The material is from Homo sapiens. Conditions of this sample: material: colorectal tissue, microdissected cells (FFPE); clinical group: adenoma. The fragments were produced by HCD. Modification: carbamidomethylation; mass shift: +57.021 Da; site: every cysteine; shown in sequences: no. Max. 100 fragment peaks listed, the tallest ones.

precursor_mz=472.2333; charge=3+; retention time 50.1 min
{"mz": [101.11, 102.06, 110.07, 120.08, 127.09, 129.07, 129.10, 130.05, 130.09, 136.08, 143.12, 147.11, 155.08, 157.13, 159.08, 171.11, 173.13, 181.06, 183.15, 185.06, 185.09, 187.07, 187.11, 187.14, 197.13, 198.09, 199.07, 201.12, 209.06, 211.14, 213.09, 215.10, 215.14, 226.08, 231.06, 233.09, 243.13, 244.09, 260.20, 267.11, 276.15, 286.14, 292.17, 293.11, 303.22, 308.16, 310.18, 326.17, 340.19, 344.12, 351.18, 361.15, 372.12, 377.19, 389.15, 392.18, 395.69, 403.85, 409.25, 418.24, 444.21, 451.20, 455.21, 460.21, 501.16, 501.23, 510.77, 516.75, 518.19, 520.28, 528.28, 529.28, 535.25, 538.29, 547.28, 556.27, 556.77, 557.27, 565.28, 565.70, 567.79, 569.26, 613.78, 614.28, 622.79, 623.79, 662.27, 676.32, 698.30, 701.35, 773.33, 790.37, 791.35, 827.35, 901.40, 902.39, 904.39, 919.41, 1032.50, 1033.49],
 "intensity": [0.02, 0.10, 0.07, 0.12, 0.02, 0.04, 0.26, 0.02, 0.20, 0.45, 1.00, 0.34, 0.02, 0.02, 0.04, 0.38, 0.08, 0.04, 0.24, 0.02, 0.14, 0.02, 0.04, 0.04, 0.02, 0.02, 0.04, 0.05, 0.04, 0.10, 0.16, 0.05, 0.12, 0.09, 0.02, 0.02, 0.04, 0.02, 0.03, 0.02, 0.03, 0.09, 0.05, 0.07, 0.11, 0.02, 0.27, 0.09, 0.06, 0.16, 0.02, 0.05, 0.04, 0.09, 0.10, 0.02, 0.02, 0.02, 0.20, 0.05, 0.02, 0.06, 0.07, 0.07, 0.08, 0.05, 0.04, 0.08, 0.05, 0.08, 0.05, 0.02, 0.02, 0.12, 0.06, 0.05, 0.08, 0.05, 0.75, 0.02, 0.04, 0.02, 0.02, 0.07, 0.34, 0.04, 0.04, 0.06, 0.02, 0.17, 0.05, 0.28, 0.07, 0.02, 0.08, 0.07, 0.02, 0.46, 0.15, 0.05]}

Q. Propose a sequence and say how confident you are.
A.
1) AVDPIENEEDRK 99%

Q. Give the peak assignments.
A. Imm-K = 101.11, Imm-E = 102.06, y(1)-H2O = 129.10, y(1)-NH3 = 130.09, a(2) = 143.12, y(1) = 147.11, b(2) = 171.11, int PI-CO = 183.15, int DP-CO = 185.09, int VD-CO = 187.11, int PI = 211.14, int DP = 213.09, int VD = 215.10, int IE-CO = 215.14, int EN-H2O = 226.08, int IE = 243.13, int EN = 244.09, b(3) = 286.14, y(2) = 303.22, int DPI = 326.17, int PIE = 340.19, y(9) 3+ = 377.19, y(6) 2+ = 395.69, y(3) = 418.24, y(7)-H2O 2+ = 451.20, int DPIE = 455.21, y(7) 2+ = 460.21, y(8) 2+ = 516.75, y(4)-H2O = 529.28, y(4) = 547.28, y(9)-H2O 2+ = 556.27, y(9) 2+ = 565.28, y(10)-H2O 2+ = 613.78, y(10)-NH3 2+ = 614.28, y(10) 2+ = 622.79, y(5) = 676.32, y(6) = 790.37, y(7)-H2O = 901.40, y(7)-NH3 = 902.39, y(7) = 919.41, y(8) = 1032.50